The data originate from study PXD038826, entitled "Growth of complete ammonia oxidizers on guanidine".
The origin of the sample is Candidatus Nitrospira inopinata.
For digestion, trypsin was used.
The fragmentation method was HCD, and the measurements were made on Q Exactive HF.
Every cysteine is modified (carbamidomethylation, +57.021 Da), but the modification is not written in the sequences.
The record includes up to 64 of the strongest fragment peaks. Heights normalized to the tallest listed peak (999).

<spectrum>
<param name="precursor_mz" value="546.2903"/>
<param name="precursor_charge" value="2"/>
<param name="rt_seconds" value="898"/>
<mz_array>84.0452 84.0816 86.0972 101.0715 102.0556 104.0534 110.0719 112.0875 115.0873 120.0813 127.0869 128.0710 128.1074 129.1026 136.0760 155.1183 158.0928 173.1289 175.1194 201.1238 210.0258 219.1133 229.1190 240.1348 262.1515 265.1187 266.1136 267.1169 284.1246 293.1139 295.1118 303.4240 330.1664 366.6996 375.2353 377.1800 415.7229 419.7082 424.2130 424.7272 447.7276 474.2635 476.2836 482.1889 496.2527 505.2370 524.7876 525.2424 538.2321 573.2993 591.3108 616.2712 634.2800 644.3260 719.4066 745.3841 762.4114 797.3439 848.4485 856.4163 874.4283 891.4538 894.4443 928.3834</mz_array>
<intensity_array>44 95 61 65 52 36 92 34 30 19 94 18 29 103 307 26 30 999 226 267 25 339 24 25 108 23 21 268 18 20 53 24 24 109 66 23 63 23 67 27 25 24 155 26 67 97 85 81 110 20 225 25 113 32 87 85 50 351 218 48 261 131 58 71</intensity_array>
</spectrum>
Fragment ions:
175.12: y1
262.15: y2
375.24: y3
476.28: y4
591.31: y5
762.41: y6
891.45: y7
201.12: b2
330.17: b3
158.09: y1-NH3
573.30: y5-H2O
745.38: y6-NH3
874.43: y7-NH3
173.13: a2
229.12: int(VE)
84.05: Imm-E-H2O
86.10: Imm-L/I
102.06: Imm-E
112.09: Imm-R-NH3
Suggested sequence: TVEK[+43.0058]DTLSR
Confidence: strong
Runners-up: none found
PTMs: carbamylation on K4 | Formula: C44H78N14O18 | Error: +3.8 ppm | Matched intensity: 45% | Cleavages seen: 7 of 8 | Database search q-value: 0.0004 | Protein match: Patatin (NITINOP_1521, A0A0S4KT79) | Residues: 333-341 | Protein's organism: Candidatus Nitrospira | Observed mass: 1090.566 Da